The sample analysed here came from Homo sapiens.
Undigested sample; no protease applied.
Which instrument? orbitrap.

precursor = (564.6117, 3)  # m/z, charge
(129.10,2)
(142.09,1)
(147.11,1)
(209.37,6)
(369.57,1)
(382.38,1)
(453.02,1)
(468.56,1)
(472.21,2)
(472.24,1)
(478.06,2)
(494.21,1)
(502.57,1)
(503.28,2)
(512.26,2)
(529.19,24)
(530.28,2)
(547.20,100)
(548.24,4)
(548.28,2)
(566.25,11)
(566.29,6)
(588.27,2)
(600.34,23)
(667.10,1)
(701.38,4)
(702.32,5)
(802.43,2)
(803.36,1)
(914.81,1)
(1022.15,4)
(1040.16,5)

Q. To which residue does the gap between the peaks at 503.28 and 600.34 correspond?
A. Observed difference: 97.06. Matching residue: proline (P). Residue mass: 97.05.

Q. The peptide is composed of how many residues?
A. It has 17 residues.

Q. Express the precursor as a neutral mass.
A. 1690.813 Da, found by subtracting 1.00728 from the m/z and multiplying the difference by 3.

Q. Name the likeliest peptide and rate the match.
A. RSATDGNTSTTPPTSAK (99%)

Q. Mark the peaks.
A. y1-18 at 129.10, y1 at 147.11, y5 at 503.28, b6 at 588.27, y6 at 600.34, y7 at 701.38, b7 at 702.32, y8 at 802.43, b8 at 803.36

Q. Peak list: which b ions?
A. b6, b7 and b8.

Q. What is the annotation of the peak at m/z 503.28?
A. The ion y5 accounts for m/z 503.28: the last 5 residues (PTSAK), charge 1+.

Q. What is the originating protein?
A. Cullin-4B (CUL4B, Q13620), residues 39 to 55.